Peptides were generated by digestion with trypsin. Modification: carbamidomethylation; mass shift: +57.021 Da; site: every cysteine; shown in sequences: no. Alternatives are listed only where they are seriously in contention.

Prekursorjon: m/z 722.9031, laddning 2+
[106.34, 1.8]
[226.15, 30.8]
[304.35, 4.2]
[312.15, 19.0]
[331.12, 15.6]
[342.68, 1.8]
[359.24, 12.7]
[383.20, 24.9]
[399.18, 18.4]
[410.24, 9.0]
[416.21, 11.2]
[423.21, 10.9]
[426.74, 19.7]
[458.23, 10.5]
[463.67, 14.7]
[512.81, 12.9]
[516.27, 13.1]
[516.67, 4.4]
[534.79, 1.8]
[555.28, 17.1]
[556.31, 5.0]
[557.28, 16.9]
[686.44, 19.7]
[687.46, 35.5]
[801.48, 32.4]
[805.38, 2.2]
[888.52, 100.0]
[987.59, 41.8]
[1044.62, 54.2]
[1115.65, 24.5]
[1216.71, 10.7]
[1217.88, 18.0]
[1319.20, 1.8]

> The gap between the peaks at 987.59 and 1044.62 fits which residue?
Peak-to-peak difference 57.03; matches glycine (G), residue mass 57.02.

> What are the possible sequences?
(+42.01)-SVTAGVSDTIIAIR - confident

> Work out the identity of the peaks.
ion	m/z
y3	359.24
y6	686.44
y7	801.48
y8	888.52
y9	987.59
y10	1044.62
y11	1115.65
y12	1216.71
b5	458.23
b6	557.28
b3-H2O	312.15
b4-H2O	383.20